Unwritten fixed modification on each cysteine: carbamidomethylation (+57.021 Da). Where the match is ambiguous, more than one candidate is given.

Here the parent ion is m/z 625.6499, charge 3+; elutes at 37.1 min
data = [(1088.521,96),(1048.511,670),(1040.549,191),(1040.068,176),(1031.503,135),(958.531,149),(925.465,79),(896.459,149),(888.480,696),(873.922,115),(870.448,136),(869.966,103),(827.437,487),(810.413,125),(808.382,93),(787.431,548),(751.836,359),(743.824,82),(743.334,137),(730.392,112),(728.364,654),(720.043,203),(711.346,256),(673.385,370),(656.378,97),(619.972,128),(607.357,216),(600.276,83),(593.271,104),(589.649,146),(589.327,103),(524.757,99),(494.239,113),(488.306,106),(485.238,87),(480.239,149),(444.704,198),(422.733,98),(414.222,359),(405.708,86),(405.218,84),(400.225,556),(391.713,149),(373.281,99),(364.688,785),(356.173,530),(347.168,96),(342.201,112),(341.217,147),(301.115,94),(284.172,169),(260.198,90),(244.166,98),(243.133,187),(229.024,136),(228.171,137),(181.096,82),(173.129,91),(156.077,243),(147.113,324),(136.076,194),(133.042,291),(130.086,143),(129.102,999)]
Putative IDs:
* KDRVNDVCTNGQDLIK (prob. 99%)
Modified residues: only the fixed ones; Theoretical neutral mass: 1873.9316 Da; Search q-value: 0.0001; Observed mass: 1873.928 Da
Fragment matches: y(1)-H2O at 129.102, b(6) 2+ at 364.688, y(8) at 888.480, y(9) at 1048.511, b(6) at 728.364, b(3) at 400.225, y(7) at 787.431, b(6)-NH3 2+ at 356.173, b(7) at 827.437, y(6) at 673.385, b(13) 2+ at 751.836, b(7) 2+ at 414.222, y(1) at 147.113, imm C(cam) at 133.042, b(6)-NH3 at 711.346, y(1)-NH3 at 130.086, prec-NH3 3+ at 619.972, b(7)-NH3 at 810.413, y(15) 2+ at 873.922, b(8) 2+ at 494.239, internal-DLI at 342.201, y(4) at 488.306, b(10)-NH3 2+ at 593.271, y(3) at 373.281, y(9) 2+ at 524.757, b(9) at 1088.521, internal-GQD at 301.115, b(14) 2+ at 808.382, y(2) at 260.198, b(8)-H2O 2+ at 485.238, b(7)-NH3 2+ at 405.708, b(7)-H2O 2+ at 405.218

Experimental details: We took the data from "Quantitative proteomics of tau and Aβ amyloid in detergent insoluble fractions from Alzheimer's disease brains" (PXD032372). The sample under study is from Homo sapiens. Conditions of this sample: material: frontal cortex; clinical group: Alzheimer's disease. Enzyme: Lys-N. The mass spectrometer used was Orbitrap Eclipse, with HCD as the fragmentation method.